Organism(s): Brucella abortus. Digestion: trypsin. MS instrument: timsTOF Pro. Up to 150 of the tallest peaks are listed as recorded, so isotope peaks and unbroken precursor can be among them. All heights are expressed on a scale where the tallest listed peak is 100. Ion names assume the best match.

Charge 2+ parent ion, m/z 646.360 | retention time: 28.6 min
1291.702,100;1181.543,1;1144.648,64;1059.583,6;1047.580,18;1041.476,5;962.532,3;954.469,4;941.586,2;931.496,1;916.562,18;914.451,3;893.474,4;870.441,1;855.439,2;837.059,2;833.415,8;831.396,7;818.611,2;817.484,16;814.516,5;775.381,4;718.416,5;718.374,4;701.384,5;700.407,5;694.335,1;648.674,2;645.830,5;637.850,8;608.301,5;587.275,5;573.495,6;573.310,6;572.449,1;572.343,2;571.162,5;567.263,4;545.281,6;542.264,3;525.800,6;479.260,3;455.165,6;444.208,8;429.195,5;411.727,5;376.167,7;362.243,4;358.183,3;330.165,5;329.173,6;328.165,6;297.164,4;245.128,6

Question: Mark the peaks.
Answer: 362.243 -> y3; 718.416 -> y6; 817.484 -> y7; 916.562 -> y8; 1047.580 -> y9; 1144.648 -> y10; 245.128 -> b2; 376.167 -> b3; 831.396 -> b7; 573.310 -> b10^2+; 572.343 -> y5-18; 700.407 -> y6-18; 701.384 -> y6-17; 637.850 -> precursor-17^2+

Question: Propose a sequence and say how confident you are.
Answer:
1. FPMVVQEVSKK (99%)

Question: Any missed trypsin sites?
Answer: 1: after K10.

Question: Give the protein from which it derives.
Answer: Leu/Ile/Val-binding protein homolog 4 (BruAb2_0024, Q57A58), residues 369 to 379.

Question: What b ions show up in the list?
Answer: b2, b3, b7 and b10.